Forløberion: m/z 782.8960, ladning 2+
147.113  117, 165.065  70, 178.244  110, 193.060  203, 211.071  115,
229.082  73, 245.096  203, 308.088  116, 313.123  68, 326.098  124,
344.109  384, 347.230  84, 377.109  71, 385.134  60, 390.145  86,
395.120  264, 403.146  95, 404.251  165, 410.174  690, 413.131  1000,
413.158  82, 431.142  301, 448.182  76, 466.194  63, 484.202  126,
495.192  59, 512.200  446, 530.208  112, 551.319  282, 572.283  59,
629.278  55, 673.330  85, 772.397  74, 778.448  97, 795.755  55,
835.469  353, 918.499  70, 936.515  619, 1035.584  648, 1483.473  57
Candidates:
  [Acetyl]-EGDSVVTGGGIFGTVK (good)
Modified residues: acetylation on the N-terminus; Mass error: -0.4 ppm; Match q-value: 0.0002; Organism: Prevotella intermedia
Assigned peaks: y(1) 147.113, b(2)-H2O 211.071, b(2) 229.082, b(3)-H2O 326.098, b(3) 344.109, y(3) 347.230, a(4) 403.146, y(4) 404.251, b(4)-H2O 413.131, b(4) 431.142, b(5)-H2O 512.200, b(5) 530.208, y(5) 551.319, b(6) 629.278, y(8) 778.448, y(9) 835.469, y(10)-H2O 918.499, y(10) 936.515, y(11) 1035.584

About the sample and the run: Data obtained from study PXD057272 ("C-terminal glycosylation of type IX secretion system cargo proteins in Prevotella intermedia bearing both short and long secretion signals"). The sample was prepared from Prevotella intermedia ATCC 25611 = DSM 20706. The sample was digested using trypsin. Measurements were performed with Orbitrap Fusion Lumos as the instrument.